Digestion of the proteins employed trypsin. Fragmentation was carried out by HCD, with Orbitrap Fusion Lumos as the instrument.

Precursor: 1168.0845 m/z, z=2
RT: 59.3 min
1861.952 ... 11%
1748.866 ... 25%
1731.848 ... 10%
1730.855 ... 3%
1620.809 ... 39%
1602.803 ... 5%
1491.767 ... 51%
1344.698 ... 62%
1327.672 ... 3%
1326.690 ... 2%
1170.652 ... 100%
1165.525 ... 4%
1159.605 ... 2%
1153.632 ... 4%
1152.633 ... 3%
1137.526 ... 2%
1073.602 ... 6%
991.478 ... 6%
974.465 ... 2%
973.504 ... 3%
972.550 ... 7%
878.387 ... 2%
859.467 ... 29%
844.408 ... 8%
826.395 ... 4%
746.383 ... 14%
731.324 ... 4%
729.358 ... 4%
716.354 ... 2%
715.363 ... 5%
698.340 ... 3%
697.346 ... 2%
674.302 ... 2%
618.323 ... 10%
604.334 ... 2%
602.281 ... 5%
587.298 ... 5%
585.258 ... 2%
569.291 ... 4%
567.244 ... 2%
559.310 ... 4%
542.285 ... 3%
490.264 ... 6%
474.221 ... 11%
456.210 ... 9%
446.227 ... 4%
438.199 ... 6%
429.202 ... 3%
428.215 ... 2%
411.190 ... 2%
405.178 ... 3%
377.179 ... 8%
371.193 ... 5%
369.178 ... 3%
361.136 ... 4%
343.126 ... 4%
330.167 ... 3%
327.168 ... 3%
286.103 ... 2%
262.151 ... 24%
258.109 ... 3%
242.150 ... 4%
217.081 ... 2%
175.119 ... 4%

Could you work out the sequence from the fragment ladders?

The neutral mass calculated from the precursor m/z 1168.0845 and charge 2+ is 2334.154 Da.

In the y series, reading runs from the C-terminus and begins at water plus a proton (19.018):
y1 175.119: +156.101 = R
y2 262.151: +87.032 = S
y3 377.179: +115.028 = D
y4 490.264: +113.085 = L/I
y5 618.323: +128.059 = Q
y6 746.383: +128.060 = Q
y7 859.467: +113.084 = L/I
y8 972.550: +113.083 = L/I
y9 1073.602: +101.052 = T
y10 1170.652: +97.050 = P
y? 1344.698: +174.046 = a mass that would fit S + S
y? 1491.767: +147.069 = F
y? 1620.809: +129.042 = E
y? 1748.866: +128.057 = Q
y? 1861.952: +113.086 = L/I
Step from the final y ion to the whole peptide (MH+): 473.21 = an unassigned stretch

b series from the N-terminal end, starting value H+ (1.007):
b? 474.221: +473.214 = an unassigned stretch
b? 715.363: +241.142 = possibly L/I + Q (order not shown)
b? 844.408: +129.045 = E
b? 991.478: +147.070 = F
b? 1165.525: +174.047 = a mass that would fit S + S

What the steps support is <473.214>LQEF<174.047>PTLLQQLDSR; they leave the rest open. Each L may be isoleucine.

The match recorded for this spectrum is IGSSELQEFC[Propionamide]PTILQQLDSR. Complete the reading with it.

The gap of 473.214 is IGSSE, calculated 473.212.
The gap of 174.047 is C[Propionamide], calculated 174.046.
Whole peptide: calculated 2334.153 Da, measured 2334.154.

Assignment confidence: 90%
Peak assignments: y1 at 175.119; y2 at 262.151; y3 at 377.179; y4 at 490.264; y5 at 618.323; y6 at 746.383; y7 at 859.467; y8 at 972.550; y9 at 1073.602; y10 at 1170.652; y11 at 1344.698; y12 at 1491.767; y13 at 1620.809; y14 at 1748.866; y15 at 1861.952; b5 at 474.221; b7 at 715.363; b8 at 844.408; b9 at 991.478; b10 at 1165.525; y6-17 at 729.358; y10-18 at 1152.633; y10-17 at 1153.632; y11-18 at 1326.690; y11-17 at 1327.672; y13-18 at 1602.803; y14-18 at 1730.855; y14-17 at 1731.848; b4-18 at 327.168; b5-18 at 456.210; b6-18 at 569.291; b7-17 at 698.340; b8-18 at 826.395; a5 at 446.227; a10 at 1137.526; internal SE at 217.081; internal LQ at 242.150; internal QE at 258.109; internal SEL at 330.167; internal GSSE at 361.136; internal ELQ at 371.193; internal QEF at 405.178